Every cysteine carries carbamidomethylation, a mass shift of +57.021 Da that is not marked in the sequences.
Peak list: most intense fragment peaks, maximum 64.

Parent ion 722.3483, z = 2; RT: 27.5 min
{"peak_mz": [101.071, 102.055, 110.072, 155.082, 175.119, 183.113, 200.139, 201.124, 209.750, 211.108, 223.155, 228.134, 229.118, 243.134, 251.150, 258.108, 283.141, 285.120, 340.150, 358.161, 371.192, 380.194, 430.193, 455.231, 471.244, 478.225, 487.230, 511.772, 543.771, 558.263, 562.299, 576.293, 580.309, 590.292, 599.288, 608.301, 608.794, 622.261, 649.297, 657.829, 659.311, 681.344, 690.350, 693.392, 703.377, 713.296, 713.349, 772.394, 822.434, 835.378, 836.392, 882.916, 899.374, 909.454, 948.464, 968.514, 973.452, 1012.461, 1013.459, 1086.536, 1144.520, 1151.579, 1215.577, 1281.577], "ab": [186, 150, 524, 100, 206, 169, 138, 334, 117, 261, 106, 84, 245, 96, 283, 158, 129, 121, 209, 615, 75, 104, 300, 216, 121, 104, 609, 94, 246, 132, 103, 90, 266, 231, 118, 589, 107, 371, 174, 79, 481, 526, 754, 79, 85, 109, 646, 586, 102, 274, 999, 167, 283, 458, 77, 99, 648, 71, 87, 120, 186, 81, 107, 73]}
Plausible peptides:
* EVELHLTGNM(+15.99)ER | very high, 99%
Modifications: oxidation on M10
Calculated monoisotopic mass: 1442.6824 Da
Mass error: -0.2 ppm
Matched intensity: 74%
Backbone bonds with an ion: 7 of 11
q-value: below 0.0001
Protein: Copper resistance protein A, multi-copper oxidase (copA, Q0JZ57)
Organism: Cupriavidus necator
Order not fixed by the main ion series: L6-T7, G8-E11
Fragment assignments:
175.119: y1
622.261: y5
836.392: y7
973.452: y8
487.230: y8++
1086.536: y9
543.771: y9++
1215.577: y10
657.829: y11++
229.118: b2
358.161: b3
471.244: b4
608.301: b5
822.434: b7
558.263: y5-CH4SO
659.311: y6-CH4SO
772.394: y7-CH4SO
909.454: y8-CH4SO
455.231: y8-CH4SO++
478.225: y8-H2O++
511.772: y9-CH4SO++
1151.579: y10-CH4SO
599.288: y10-H2O++
211.108: b2-H2O
340.150: b3-H2O
590.292: b5-H2O
703.377: b6-H2O
102.055: a1
201.124: a2
580.309: a5
690.350: precursor-CH4SO++
713.349: precursor-H2O++
223.155: int. LH-CO
243.134: int. EL
251.150: int. LH
380.194: int. ELH
110.072: H immonium
Likely interfering peptide: ATQEIWGSM(+15.99)M(+15.99)QK (2+, m/z 721.33): b4 430.193, y6 713.296, y7 899.374, y8 1012.461

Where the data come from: The sample analysed here came from Cupriavidus necator H16. Cleavage enzyme: trypsin. Measured on Q Exactive HF (HCD).